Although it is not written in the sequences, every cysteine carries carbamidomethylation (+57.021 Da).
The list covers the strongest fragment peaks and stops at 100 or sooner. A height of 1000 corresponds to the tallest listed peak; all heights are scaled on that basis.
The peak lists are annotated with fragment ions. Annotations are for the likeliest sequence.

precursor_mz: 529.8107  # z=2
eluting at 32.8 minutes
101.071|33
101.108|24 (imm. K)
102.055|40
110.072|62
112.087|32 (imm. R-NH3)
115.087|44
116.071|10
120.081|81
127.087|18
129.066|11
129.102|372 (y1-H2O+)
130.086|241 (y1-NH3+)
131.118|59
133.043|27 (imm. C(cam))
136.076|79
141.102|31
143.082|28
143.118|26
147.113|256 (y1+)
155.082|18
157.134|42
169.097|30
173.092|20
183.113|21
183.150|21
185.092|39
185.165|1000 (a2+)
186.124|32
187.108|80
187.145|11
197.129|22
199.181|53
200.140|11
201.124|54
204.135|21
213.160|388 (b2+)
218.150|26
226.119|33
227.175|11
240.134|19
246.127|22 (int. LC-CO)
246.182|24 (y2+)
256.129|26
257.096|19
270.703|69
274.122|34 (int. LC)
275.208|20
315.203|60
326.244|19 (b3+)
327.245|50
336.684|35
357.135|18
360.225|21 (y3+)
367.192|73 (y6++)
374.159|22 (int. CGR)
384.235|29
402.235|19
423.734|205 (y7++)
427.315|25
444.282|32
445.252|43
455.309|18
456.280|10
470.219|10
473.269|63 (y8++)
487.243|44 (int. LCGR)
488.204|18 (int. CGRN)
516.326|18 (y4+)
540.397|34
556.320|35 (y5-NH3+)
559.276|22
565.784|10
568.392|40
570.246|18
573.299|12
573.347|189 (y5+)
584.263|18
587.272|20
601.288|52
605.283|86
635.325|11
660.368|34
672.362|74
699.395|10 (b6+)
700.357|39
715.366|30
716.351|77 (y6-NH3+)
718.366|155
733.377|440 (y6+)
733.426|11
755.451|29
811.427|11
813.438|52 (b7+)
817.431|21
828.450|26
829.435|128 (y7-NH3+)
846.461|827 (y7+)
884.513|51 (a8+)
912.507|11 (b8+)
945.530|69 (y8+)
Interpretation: LVLCGRNVK (0.99)
Mods: only the fixed ones; Chemical formula: C45H83N15O12S; Precursor error: +0.2 ppm; Share of listed intensity explained: 67%; Bonds covered: 8 of 8; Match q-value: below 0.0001; Precursor neutral mass: 1057.607 Da; Stretches of unproven order: none

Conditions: The sample is from Mus musculus. Sample details: fraction: SAX fraction pH 11. Proteins were proteolysed with trypsin. Fragmentation type: HCD.